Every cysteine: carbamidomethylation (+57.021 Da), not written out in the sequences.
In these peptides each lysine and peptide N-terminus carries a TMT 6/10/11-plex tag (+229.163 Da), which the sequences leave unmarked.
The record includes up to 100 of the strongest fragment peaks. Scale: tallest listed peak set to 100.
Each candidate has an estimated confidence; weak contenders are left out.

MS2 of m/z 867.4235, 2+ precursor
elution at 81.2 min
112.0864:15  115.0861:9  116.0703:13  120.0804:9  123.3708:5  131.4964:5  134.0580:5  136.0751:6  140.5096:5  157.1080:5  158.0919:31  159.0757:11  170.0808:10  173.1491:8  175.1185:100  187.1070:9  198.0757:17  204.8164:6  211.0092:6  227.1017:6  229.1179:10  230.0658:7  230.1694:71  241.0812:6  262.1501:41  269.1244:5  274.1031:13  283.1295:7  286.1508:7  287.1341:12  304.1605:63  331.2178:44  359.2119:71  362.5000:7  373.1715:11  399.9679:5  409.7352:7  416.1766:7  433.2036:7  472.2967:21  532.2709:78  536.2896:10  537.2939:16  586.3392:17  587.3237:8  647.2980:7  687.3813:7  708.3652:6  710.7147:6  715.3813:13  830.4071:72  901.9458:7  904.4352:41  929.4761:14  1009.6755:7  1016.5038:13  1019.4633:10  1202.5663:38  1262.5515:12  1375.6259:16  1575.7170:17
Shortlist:
1) ELNEDVSADVEER (high, 99%)
Mods: only the fixed ones; Elemental formula: C68[13C]4H117N18[15N]O30; Precursor mass error: +0.4 ppm; Explained intensity: 76%; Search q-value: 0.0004; Organism: Homo sapiens; Neutral mass: 1732.832 Da
What each peak is: 175.1185 [y1+], 532.2709 [y4+], 830.4071 [b5+], 359.2119 [b1+], 230.1694 [intact tag], 304.1605 [y2+], 331.2178 [a1+], 904.4352 [y8+], 1202.5663 [b9+], 158.0919 [y1-NH3+], 472.2967 [b2+], 586.3392 [b3+], 1375.6259 [y12+], 112.0864 [immonium R-NH3], 929.4761 [b6+], 274.1031 [SAD internal], 715.3813 [b4+], 1016.5038 [b7+], 1262.5515 [y11+], 287.1341 [y2-NH3+], 373.1715 [DVSA internal], 159.0757 [SA internal], 1019.4633 [y9+], 229.1179 [VE internal], 187.1070 [VS internal], 286.1508 [y2-H2O+], 416.1766 [y3-NH3+], 647.2980 [y5+], 433.2036 [y3+], 687.3813 [a4+], 157.1080 [y1-H2O+]

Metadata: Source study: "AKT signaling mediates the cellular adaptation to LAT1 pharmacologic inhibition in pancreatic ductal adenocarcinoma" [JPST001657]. Organism: Homo sapiens. Experimental condition: strain: MIA PaCa-2; material: cells. Digestion enzyme: trypsin. The spectra were recorded on Q Exactive.